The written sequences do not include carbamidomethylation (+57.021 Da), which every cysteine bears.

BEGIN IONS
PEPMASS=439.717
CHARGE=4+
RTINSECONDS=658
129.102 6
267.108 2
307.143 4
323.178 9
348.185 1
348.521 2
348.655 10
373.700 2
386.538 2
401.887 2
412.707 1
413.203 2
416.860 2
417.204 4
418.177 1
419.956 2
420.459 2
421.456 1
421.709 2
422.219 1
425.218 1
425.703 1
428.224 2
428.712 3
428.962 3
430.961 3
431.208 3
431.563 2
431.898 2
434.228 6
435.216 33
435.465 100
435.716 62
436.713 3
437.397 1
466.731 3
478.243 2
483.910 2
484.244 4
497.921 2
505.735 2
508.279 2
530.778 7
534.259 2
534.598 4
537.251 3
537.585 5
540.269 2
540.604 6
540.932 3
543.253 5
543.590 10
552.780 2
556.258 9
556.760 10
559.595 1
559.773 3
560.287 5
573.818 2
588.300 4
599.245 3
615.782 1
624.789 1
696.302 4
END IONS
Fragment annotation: 129.102: y1-H2O, 267.108: b2, 307.143: y2, 323.178: b5²⁺, 348.655: y5²⁺, 373.700: b6²⁺, 386.538: b10³⁺, 412.707: y6²⁺, 416.860: y10³⁺, 418.177: y3-H2O, 435.216: parent-H2O⁴⁺, 435.465: parent-NH3⁴⁺, 435.716: parent-NH3⁴⁺ isotope, 466.731: b8²⁺, 483.910: b12³⁺, 505.735: y8²⁺, 508.279: b4, 530.778: b9²⁺, 537.251: b13³⁺, 540.269: y13³⁺, 556.258: y9²⁺, 556.760: y9²⁺ isotope, 599.245: y4, 615.782: y10-H2O²⁺, 624.789: y10²⁺, 696.302: y5
Peptide: HEKIHTGEKPYECK
Confidence: firm, 99%
Explained intensity: 73%
Bond coverage: 10 of 13

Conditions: Sample details: run type: standard. Fragmentation method: HCD. Sample: chemically synthesised peptides.